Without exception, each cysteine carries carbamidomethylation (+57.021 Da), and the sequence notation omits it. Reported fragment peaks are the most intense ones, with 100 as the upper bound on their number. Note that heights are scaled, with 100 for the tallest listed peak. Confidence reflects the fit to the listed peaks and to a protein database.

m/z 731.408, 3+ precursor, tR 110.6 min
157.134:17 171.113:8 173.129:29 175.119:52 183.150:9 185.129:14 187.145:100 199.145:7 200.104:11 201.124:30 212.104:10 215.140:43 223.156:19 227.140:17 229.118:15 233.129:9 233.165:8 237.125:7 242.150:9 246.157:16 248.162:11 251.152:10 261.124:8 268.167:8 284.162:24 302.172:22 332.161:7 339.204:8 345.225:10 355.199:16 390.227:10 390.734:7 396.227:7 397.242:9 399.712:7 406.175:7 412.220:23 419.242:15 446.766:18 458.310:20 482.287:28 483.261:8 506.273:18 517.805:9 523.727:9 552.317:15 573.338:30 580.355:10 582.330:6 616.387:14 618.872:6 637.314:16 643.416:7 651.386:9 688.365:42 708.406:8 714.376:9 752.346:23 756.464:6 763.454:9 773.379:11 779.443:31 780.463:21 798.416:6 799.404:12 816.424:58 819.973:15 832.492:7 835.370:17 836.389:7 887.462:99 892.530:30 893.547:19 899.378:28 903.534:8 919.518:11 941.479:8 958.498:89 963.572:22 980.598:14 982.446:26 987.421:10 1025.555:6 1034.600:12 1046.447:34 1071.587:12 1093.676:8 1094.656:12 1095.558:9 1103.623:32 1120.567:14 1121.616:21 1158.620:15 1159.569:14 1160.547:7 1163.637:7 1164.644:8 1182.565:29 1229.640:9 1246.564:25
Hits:
#1 ALGPLQAQLAASLAAQDDLVAR - confident, 99%
Mods: none | Chemical formula: C95H162N28O31 | Monoisotopic mass: 2191.1961 Da | Matched intensity: 38% | Backbone bonds with an ion: 18 of 21 | Protein match: BRO1 domain-containing protein (A0A8R1WH06) | Order not shown by the fragments: A1-L2, L5-A7
Ions assigned: a2 = 157.134, y1 = 175.119, b2 = 185.129, b3 = 242.150, y2 = 246.157, int(LGP) = 268.167, b4 = 339.204, y3 = 345.225, int(GPLQ) = 396.227, y7-H2O 2+ = 399.712, y4 = 458.310, y5 = 573.338, b7 = 651.386, y6 = 688.365, b8 = 779.443, y7-H2O = 798.416, y7-NH3 = 799.404, y7 = 816.424, y8 = 887.462, b9 = 892.530, y9-NH3 = 941.479, y9 = 958.498, b10 = 963.572, b11 = 1034.600, y10 = 1071.587, b12-H2O = 1103.623, y11 = 1158.620, y12 = 1229.640
Further peaks fit a co-eluting peptide: TLSLFM[Oxidation]DMSPFR [z=2] - b2 = 215.140, b3 = 302.172, y3 = 419.242, y4 = 506.273, y5 = 637.314, y6 = 752.346, y7 = 899.378, y8 = 1046.447, y10 = 1246.564

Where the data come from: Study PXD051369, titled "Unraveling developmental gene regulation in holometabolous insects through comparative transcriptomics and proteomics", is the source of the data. Biological source: Bombyx mori. Proteolysis: trypsin. These are HCD spectra acquired on Orbitrap Exploris 480.